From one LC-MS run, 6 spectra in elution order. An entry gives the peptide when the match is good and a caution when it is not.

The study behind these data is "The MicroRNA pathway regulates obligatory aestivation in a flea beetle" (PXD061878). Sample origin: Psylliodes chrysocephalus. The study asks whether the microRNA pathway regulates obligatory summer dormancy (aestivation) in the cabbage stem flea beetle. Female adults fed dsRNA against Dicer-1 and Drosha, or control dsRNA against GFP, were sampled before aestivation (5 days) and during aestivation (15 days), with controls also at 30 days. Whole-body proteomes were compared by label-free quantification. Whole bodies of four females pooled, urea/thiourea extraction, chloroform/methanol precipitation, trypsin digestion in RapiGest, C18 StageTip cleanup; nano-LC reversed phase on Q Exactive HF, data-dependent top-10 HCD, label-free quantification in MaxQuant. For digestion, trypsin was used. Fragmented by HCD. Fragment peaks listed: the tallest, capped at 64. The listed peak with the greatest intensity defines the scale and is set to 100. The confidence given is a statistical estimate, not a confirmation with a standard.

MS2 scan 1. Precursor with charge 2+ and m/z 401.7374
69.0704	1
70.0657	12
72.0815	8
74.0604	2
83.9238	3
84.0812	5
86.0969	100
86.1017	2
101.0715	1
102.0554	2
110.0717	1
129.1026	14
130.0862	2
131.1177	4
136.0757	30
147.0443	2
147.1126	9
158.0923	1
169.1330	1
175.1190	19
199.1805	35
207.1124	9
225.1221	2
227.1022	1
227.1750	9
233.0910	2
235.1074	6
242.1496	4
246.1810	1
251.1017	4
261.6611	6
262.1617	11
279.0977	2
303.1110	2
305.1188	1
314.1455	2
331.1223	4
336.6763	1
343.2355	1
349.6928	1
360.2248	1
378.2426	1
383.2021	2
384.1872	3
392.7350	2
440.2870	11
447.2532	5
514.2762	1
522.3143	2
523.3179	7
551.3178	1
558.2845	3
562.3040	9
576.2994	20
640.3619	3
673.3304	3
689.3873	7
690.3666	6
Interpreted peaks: y1 +K 147.1126; y2 +V 246.1810; y3 +N 360.2248; y4 +S 447.2532; y5 +E 576.2994; y6 +L 689.3873; b2 +LL 227.1750; y1-H2O 129.1026; y1-NH3 130.0862; y5-H2O 558.2845; y6-NH3^2+ 336.6763; a2 199.1805; prec-H2O^2+ 392.7350; int. ESN 331.1223; imm. V 72.0815; imm. K-NH3 84.0812; imm. L/I 86.0969; imm. E 102.0554
Rank 1: LLESNVK, probability 95%
Precursor mass error: +0.8 ppm
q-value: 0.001

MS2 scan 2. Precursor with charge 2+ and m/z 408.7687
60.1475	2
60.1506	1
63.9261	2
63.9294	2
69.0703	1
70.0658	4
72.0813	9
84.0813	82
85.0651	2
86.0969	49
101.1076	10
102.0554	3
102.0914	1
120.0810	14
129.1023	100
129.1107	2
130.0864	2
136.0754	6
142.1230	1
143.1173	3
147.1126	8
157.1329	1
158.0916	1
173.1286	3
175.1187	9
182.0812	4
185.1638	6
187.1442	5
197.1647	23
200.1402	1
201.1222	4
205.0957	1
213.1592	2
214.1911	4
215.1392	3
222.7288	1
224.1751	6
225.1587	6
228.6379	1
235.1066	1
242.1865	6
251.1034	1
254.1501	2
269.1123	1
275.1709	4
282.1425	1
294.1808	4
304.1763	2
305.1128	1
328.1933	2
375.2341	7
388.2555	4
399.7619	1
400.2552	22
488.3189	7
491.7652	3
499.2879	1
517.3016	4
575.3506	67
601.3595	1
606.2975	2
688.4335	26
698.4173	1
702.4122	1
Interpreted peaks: y1 +R 175.1187; y3 +SI 375.2341; y4 +L 488.3189; y5 +S 575.3506; y6 +I 688.4335; b2 +KI 242.1865; y1-NH3 158.0916; b2-H2O 224.1751; b2-NH3 225.1587; a1 101.1076; a2 214.1911; prec-H2O^2+ 399.7619; prec-NH3^2+ 400.2552; imm. K-NH3 84.0813; imm. L/I 86.0969
Rank 1: KISLSIR, probability 90%
Precursor mass error: -0.0 ppm
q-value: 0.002

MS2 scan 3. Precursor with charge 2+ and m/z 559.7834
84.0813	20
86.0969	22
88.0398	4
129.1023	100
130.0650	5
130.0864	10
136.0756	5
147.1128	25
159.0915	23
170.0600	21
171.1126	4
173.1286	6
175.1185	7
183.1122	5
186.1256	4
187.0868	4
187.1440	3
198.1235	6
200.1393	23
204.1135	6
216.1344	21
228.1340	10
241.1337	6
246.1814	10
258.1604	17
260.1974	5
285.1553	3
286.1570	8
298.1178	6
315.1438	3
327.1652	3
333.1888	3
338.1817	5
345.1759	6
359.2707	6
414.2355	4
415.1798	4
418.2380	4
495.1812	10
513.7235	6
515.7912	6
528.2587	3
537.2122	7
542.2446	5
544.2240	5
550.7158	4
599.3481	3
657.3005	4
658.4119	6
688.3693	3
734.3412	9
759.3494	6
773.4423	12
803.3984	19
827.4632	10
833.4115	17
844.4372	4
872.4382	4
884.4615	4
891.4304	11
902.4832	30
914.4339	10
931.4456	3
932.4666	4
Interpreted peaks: y1 +K 147.1128; y2 +V 246.1814; b4 415.1798; b5 +E 544.2240; y1-H2O 129.1023; y1-NH3 130.0864; y8-H2O 872.4382; a1 88.0398; imm. K-NH3 84.0813; imm. L/I 86.0969
Rank 1: DIEGEDTLVK, probability 80%
Another precursor seems to contribute: SKEDALDIVK, 2+, precursor 559.31. Ions: b2 216.1344; b3 345.1759; y6 658.4119; b7 759.3494; y7 773.4423; y8 902.4832

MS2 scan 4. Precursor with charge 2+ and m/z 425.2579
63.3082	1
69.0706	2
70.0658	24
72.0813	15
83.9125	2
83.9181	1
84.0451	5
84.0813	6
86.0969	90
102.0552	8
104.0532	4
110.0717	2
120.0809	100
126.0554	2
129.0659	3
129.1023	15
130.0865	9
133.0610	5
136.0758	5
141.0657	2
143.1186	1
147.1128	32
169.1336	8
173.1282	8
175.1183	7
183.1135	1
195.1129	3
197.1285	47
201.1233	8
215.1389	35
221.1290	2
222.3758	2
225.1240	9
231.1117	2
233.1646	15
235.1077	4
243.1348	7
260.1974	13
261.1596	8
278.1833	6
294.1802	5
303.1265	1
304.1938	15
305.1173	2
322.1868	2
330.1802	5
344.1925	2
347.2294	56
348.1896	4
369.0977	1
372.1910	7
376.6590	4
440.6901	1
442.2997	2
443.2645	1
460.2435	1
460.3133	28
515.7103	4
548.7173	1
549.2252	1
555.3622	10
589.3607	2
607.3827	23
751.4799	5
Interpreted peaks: y1 +K 147.1128; y2 +L 260.1974; y3 +S 347.2294; y4 +L 460.3133; y5 +F 607.3827; y5^2+ 304.1938; b2 +EL 243.1348; y1-H2O 129.1023; y1-NH3 130.0865; y4-H2O 442.2997; b2-H2O 225.1240; b3-H2O 372.1910; a1 102.0552; a2 215.1389; int. LS-CO 173.1282; int. LS-H2O 183.1135; int. LS 201.1233; int. LF-CO 233.1646; int. LF 261.1596; int. FLS-H2O 330.1802; int. FLS 348.1896; imm. E-H2O 84.0451; imm. K-NH3 84.0813; imm. L/I 86.0969; imm. F 120.0809
Rank 1: ELFLSLK, probability 80%

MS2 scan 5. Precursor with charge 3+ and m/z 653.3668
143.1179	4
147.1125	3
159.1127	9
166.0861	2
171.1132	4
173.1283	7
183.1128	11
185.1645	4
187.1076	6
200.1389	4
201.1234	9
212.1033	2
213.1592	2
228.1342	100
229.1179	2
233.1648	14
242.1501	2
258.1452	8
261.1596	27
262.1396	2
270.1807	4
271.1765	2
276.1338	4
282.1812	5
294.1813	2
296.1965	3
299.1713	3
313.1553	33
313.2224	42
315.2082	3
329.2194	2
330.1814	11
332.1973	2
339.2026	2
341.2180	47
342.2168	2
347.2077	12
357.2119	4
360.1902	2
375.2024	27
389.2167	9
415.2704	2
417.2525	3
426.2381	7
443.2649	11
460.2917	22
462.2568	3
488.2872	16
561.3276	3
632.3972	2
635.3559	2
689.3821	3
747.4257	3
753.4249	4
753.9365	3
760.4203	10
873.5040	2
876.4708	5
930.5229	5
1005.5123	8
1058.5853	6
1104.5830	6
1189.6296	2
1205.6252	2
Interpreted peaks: y1 +K 147.1125; y2 +D 262.1396; y4 +TV 462.2568; y5 +V 561.3276; y6 +Q 689.3821; y7 +A 760.4203; y8 +I 873.5040; y9 +G 930.5229; y11 +GA 1058.5853; y12 +M 1189.6296; b2 +SV 187.1076; b3 +A 258.1452; b4 +V 357.2119; b4-H2O 339.2026; a2 159.1127; a4 329.2194
Rank 1: SVAVLGAGLMGAGIAQVTVDK at M+1, probability 90%

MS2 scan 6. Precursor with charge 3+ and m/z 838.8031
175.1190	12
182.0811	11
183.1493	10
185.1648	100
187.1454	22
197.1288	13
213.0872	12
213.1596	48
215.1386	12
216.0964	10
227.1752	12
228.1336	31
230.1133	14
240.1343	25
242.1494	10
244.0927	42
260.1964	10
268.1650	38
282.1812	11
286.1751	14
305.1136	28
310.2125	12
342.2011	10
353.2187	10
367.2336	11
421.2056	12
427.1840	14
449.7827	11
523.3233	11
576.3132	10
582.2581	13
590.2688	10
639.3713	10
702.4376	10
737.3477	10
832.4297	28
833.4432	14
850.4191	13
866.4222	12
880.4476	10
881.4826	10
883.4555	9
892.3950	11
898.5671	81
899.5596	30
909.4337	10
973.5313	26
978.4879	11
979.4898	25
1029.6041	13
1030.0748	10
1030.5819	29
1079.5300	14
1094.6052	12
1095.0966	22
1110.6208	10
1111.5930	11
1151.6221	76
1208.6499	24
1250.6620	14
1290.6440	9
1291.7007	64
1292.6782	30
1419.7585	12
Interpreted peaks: y2 +IK 260.1964; y6 702.4376; y8 +PV 898.5671; y8^2+ 449.7827; y9 +M 1029.6041; y11 +DF 1291.7007; y18^2+ 1030.0748; y19^2+ +E 1094.6052; y20^2+ +N 1151.6221; b2 +VL 213.1596; b8 883.4555; y5-H2O^2+ 286.1751; b8-NH3 866.4222; a2 185.1648; int. PVL 310.2125; int. LEV 342.2011; int. PVLTEV 639.3713
Rank 1: VLNENALEVIKDFMPVLTEVIK, probability 90%
Precursor mass error: +2.4 ppm
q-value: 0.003